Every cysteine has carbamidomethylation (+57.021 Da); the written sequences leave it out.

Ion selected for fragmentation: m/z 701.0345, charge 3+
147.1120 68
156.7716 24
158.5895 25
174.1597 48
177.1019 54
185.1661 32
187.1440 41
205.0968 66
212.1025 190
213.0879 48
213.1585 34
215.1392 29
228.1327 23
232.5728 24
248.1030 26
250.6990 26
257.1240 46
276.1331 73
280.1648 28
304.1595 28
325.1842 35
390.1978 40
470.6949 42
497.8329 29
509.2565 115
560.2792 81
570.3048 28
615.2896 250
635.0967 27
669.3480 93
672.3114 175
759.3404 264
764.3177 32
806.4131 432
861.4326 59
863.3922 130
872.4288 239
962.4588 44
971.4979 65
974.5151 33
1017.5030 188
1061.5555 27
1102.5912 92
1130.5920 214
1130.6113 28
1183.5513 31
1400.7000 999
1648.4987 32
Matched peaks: 806.4131 = b8, 759.3404 = y8, 615.2896 = y6, 872.4288 = y9, 1130.5920 = b11, 212.1025 = PN internal, 1017.5030 = b10, 672.3114 = y7, 509.2565 = b10^2, 1102.5912 = a11, 147.1120 = y1, 971.4979 = y10, 325.1842 = PNI internal, 213.1585 = b2, 185.1661 = a2, 228.1327 = NI internal
Peptide: VIGHEGNVPNIVLSGPPGCGK - 90%
Modified residues: only the fixed ones | Monoisotopic mass: 2100.0786 Da | Precursor error: +1.5 ppm | Bonds covered: 9 of 20 | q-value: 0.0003

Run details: In terms of species, the sample is from Caenorhabditis elegans. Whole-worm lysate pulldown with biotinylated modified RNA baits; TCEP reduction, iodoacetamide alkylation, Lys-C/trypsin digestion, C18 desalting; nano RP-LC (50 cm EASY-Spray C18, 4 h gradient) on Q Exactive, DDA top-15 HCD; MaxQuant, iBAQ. Sample details: material: whole worm lysate, RNA bait pulldown; time: gravid adult; medium: NGM plates with E. coli HB101. The digestion used trypsin. Acquisition instrument: Q Exactive. These are deconvoluted peaks, so an ion of higher charge, the precursor included, can appear at its 1+ m/z.